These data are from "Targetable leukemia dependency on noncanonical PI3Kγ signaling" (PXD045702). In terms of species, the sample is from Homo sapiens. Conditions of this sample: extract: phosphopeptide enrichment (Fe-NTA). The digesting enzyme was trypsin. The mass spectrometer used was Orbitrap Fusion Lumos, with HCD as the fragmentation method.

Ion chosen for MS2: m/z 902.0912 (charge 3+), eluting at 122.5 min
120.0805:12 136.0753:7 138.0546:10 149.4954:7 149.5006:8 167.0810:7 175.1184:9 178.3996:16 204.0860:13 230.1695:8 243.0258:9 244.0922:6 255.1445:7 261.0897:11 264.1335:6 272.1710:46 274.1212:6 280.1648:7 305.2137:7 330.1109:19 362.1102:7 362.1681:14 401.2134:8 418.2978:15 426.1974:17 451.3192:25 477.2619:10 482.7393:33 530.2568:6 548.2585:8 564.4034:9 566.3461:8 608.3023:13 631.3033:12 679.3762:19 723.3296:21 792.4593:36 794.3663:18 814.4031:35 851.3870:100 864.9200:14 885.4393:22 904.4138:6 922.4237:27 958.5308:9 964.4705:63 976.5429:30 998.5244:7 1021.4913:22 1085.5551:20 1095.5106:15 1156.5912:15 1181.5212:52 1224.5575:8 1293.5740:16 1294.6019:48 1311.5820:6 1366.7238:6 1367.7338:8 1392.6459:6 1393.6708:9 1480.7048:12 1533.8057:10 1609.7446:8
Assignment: [+304.2071]-GDMDQIMESVLC[+57.0215]VQYTEEPR, 0.99
PTMs: a TMTpro tag on the N-terminus and carbamidomethylation on C12; Elemental formula: C107[13C]7H183N27[15N]2O40S3; Precursor error: +0.1 ppm; Intensity explained: 55%; Backbone bonds with an ion: 18 of 19; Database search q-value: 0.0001; Taxon: Homo sapiens; Order not fixed by the main ion series: G1-D2
Assigned peaks: 136.0753 = immonium Y; 175.1184 = y1; 244.0922 = int(DQ); 255.1445 = y2-NH3; 261.0897 = int(ME); 272.1710 = y2; 274.1212 = int(LC[+57.0215]); 305.2137 = tag ion; 401.2134 = y3; 477.2619 = b2; 530.2568 = y4; 608.3023 = b3; 631.3033 = y5; 723.3296 = b4; 794.3663 = y6; 851.3870 = b5; 904.4138 = y7-H2O; 922.4237 = y7; 964.4705 = b6; 1021.4913 = y8; 1095.5106 = b7; 1181.5212 = y9; 1224.5575 = b8; 1293.5740 = b9-H2O; 1294.6019 = y10; 1311.5820 = b9; 1392.6459 = b10-H2O; 1393.6708 = y11; 1480.7048 = y12; 1609.7446 = y13